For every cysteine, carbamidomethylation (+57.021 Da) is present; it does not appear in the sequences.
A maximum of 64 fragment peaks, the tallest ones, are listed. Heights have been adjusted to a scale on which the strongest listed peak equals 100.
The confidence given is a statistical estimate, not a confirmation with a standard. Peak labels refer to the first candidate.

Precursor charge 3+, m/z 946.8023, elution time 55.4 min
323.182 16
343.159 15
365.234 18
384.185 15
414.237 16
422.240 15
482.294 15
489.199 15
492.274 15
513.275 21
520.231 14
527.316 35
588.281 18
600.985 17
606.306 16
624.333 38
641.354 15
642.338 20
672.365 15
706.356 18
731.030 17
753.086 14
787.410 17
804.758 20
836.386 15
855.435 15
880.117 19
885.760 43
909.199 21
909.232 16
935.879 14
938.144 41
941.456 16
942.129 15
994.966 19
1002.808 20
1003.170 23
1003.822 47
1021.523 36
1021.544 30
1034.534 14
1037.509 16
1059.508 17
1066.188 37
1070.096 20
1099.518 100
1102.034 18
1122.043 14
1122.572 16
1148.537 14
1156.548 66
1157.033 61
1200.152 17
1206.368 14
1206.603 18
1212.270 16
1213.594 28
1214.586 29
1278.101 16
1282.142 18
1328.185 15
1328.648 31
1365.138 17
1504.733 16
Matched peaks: 1099.518 is y18²⁺; 1156.548 is y19²⁺ +N; 414.237 is b4; 527.316 is b5 +L; 641.354 is b6 +N; 624.333 is b6-NH3
Assignment: LATQLNPLVEEEQLSSNCVCQIHR
Probability: 0.50
Other possibilities: other (confidence 0.50)

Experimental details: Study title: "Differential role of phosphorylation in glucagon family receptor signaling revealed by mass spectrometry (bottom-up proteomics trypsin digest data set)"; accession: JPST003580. The sample analysed here came from Homo sapiens. The proteins were cleaved with trypsin.